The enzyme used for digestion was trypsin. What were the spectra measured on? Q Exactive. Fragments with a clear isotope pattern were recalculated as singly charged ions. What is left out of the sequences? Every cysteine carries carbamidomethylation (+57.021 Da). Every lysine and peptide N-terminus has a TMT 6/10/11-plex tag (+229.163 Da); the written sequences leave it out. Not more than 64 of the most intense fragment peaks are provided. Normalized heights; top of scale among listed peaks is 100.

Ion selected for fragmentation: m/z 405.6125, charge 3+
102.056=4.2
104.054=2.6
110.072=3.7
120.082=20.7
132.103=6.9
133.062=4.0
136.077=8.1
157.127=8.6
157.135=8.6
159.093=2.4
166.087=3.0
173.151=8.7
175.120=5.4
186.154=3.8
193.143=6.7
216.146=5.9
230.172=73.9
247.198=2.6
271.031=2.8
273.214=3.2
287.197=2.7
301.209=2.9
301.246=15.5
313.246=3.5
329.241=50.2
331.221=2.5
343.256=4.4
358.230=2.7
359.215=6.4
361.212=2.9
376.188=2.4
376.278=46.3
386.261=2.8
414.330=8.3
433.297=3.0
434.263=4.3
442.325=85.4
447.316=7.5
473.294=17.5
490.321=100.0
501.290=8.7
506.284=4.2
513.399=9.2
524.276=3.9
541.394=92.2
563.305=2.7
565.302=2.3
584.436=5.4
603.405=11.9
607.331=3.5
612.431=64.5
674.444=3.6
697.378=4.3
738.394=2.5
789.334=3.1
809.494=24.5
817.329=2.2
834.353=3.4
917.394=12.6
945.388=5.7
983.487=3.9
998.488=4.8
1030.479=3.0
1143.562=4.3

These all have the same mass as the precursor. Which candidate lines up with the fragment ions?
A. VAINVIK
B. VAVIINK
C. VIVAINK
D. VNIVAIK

Answer: C

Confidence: 0.99
Ions assigned: 376.278 (y1), 490.321 (y2), 603.405 (y3), 674.444 (y4), 329.241 (b1), 442.325 (b2), 541.394 (b3), 612.431 (b4), 473.294 (y2-NH3), 301.246 (a1), 414.330 (a2), 513.399 (a3), 584.436 (a4), 230.172 (whole tag)